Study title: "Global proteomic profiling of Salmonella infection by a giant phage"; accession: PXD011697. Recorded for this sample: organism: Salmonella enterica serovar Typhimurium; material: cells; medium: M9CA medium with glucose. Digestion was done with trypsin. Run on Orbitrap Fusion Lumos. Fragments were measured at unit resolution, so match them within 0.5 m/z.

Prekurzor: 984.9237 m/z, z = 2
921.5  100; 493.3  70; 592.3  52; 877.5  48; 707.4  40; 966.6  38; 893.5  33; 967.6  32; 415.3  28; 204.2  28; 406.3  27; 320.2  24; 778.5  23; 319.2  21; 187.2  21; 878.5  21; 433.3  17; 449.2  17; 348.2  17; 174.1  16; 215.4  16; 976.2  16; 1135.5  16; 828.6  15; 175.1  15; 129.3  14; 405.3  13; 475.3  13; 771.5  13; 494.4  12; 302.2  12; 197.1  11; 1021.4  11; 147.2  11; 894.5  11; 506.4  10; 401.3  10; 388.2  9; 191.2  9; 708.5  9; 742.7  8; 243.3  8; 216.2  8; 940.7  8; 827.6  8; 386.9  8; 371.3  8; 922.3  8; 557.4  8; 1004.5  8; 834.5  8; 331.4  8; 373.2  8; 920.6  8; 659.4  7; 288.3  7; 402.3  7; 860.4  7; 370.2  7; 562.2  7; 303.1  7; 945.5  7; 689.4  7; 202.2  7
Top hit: ITW[+31.9898]EGSQNQDADVSSDGK, 90%
Formula: C79H121N23O36 | Theoretical neutral mass: 1967.8345 Da | Precursor mass error: -0.8 ppm | Explained intensity: 48% | Backbone bonds with an ion: 13 of 17 | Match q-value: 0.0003 | Residues the ladder does not order: I1-W3, G5-Q7
Assignments: 493.3 y5 | 592.3 y6 | 707.4 y7 | 893.5 y9 | 415.3 b3-H2O | 204.2 y2 | 406.3 y4 | 778.5 y8 | 319.2 y3 | 187.2 a2 or y2-NH3 | 433.3 b3 | 976.2 precursor-H2O²⁺ | 1135.5 y11 | 405.3 a3 | 475.3 y5-H2O | 494.4 y5 13C | 302.2 y3-NH3 | 197.1 b2-H2O | 1021.4 y10 | 147.2 y1 | 894.5 y9 13C | 388.2 y4-H2O | 708.5 y7 13C | 1004.5 y10-NH3 | 834.5 b7 | 562.2 b4 | 689.4 y7-H2O